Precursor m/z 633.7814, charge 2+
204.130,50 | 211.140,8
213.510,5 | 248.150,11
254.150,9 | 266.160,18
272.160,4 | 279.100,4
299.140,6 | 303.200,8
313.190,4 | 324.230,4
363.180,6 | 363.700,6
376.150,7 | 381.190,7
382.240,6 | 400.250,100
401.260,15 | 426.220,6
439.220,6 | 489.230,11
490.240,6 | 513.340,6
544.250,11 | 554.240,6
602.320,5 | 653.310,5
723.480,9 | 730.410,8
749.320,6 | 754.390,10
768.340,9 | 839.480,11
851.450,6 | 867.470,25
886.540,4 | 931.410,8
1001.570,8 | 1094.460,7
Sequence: TAYYDVDYEK - 0.90
Calculated monoisotopic mass: 1265.5452 Da | Matched intensity: 9% | Bond coverage: 6 of 9 | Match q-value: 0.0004 | Organism: Rattus norvegicus | Observed mass: 1265.548 Da | Order not shown by the fragments: T1-A2, Y8-K10
Labelled peaks: 439.220: y3; 554.240: y4; 653.310: y5; 768.340: y6; 931.410: y7; 1094.460: y8

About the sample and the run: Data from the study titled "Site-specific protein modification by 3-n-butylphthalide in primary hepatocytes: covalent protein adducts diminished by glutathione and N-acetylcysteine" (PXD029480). Organism(s): Rattus norvegicus. The peptides result from digestion with trypsin. The instrument in this experiment was Q Exactive HF-X.